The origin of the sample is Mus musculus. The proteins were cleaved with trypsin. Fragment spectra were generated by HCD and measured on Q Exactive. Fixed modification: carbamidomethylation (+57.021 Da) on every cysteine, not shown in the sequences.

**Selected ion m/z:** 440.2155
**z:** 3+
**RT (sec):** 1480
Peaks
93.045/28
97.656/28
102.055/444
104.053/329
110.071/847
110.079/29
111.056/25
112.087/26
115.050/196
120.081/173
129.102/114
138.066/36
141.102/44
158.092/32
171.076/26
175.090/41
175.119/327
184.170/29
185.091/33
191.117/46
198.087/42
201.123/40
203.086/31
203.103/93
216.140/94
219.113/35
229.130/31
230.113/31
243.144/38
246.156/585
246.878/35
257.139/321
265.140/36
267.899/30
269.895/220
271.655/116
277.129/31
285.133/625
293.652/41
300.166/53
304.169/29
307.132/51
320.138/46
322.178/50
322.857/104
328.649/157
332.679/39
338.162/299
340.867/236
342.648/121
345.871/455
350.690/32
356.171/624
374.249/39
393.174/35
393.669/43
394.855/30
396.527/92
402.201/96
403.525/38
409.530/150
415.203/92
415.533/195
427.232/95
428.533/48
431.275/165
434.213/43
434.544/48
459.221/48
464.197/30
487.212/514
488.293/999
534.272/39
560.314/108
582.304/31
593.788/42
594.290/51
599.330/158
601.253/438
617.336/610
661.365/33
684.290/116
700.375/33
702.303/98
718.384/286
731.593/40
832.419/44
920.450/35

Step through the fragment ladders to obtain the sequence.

The precursor has m/z 440.2155 and charge 3+, which gives a neutral mass of 1317.625 Da.

y ions, from the C-terminus, starting at water plus a proton (19.018):
y1 175.119: +156.101 = R
y2 246.156: +71.037 = A
y 488.293: +242.137 = maybe E + L/I, or K + N; order not shown
y 617.336: +129.043 = E
y 718.384: +101.048 = T
y 832.419: +114.035 = N
Final y -> MH+: 486.21 = a gap of unknown composition

b series (read from the N-terminus; start 1.007, a proton):
b2 285.133: +284.126 = maybe F + H; order not shown
b3 356.171: +71.038 = A
b4 487.212: +131.041 = M
b5 601.253: +114.041 = N
b6 702.303: +101.050 = T

That gives [284.126]AMNTE[242.137]AR; these steps do not settle the rest.

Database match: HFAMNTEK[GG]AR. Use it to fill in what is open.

284.126 = HF (calculated 284.127)
242.137 = K[GG] (calculated 242.138)
The peptide's calculated mass is 1317.625 Da.

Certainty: confident
Peaks accounted for: 488.29 -> y3 | 110.07 -> immonium H | 285.13 -> b2 | 356.17 -> b3 | 617.34 -> y4 | 246.16 -> y2 | 487.21 -> b4 | 102.06 -> immonium E | 601.25 -> b5 | 104.05 -> immonium M | 175.12 -> y1 | 257.14 -> a2 | 338.16 -> b3-H2O | 718.38 -> y5 | 120.08 -> immonium F | 599.33 -> y4-H2O | 342.65 -> b6-H2O++ | 684.29 -> b6-H2O | 702.30 -> b6 | 300.17 -> y4-H2O++ | 434.54 -> p-NH3+++ | 191.12 -> internal FA-CO | 832.42 -> y6 | 434.21 -> p-H2O+++ | 175.09 -> internal AM-CO | 219.11 -> internal FA | 700.38 -> y5-H2O | 350.69 -> y5-H2O++ | 158.09 -> y1-NH3 | 203.09 -> internal AM | 229.13 -> y2-NH3 | 464.20 -> internal FAMN | 112.09 -> immonium R-NH3